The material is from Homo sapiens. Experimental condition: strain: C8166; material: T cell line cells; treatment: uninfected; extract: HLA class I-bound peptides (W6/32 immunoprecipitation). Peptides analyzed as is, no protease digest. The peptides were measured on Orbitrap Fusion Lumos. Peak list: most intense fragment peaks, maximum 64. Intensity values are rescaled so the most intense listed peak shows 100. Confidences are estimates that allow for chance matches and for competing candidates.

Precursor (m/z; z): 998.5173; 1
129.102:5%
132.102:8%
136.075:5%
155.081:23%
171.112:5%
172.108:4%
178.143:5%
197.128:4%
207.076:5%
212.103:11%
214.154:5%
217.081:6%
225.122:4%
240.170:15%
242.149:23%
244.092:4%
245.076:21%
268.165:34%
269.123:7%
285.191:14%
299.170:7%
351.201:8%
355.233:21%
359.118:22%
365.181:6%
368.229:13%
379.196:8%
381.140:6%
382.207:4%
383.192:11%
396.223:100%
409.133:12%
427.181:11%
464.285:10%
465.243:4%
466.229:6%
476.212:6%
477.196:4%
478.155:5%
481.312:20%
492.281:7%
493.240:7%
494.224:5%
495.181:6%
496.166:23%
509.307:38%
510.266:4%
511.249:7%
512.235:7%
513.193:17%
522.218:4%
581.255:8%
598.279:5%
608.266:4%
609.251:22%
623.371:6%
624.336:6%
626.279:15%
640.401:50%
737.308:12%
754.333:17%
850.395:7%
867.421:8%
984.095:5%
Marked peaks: 132.10 y(1); 640.40 y(6); 245.08 b(2); 359.12 b(3); 513.19 b(5); 626.28 b(6); 754.33 b(7); 867.42 b(8); 355.23 y(3)-H2O; 623.37 y(6)-NH3; 495.18 b(5)-H2O; 496.17 b(5)-NH3; 608.27 b(6)-H2O; 609.25 b(6)-NH3; 737.31 b(7)-NH3; 850.40 b(8)-NH3; 217.08 a(2); 598.28 a(6); 268.17 internal-PGL; 269.12 internal-NPG; 299.17 internal-GLQ; 382.21 internal-NPGL; 396.22 internal-PGLQ; 509.31 internal-PGLQL
Peptide: DENPGLQLI
Match confidence: 99%
Modified residues: none
Chemical formula: C43H71N11O16
Calculated monoisotopic mass: 997.5080 Da
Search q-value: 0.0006
Protein match: DNA-dependent protein kinase catalytic subunit (PRKDC, P78527)
Location: 2512-2520
Protein's organism: Homo sapiens